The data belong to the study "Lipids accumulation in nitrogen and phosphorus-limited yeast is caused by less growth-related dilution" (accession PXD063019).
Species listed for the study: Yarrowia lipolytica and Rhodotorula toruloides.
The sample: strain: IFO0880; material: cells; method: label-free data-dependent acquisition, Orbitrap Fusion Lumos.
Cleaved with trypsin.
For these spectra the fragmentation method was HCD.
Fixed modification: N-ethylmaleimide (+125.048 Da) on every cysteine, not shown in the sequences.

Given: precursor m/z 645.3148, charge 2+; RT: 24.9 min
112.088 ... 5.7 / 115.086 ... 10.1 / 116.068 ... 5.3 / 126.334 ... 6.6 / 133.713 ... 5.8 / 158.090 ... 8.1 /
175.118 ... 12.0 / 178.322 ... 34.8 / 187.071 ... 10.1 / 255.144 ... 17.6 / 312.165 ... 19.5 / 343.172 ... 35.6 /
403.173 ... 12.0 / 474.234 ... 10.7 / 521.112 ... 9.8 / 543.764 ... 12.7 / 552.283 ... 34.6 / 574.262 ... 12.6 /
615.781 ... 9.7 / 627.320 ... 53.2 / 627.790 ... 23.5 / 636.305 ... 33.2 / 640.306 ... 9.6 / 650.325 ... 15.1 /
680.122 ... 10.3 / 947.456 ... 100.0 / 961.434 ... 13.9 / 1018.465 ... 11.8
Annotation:
* 175.118 = y(1)
* 650.325 = y(6)
* 947.456 = y(9)
* 474.234 = y(9)^2+
* 552.283 = y(10)^2+
* 187.071 = b(2)
* 343.172 = b(3)
* 640.306 = b(6)
* 961.434 = b(9)
* 1018.465 = b(10)
* 158.090 = y(1)-17
* 255.144 = y(2)-17
* 312.165 = y(3)-17
* 543.764 = y(10)-17^2+
* 636.305 = p-18^2+
* 112.088 = immonium R-17
Ranked matches:
- GERPAEYASGPR | 99%
Modified residues: none
Chemical formula: C54H84N18O19
Precursor mass error: -0.7 ppm
Matched intensity: 64%
Backbone bonds with an ion: 6 of 11
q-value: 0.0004
Measured neutral mass: 1288.615 Da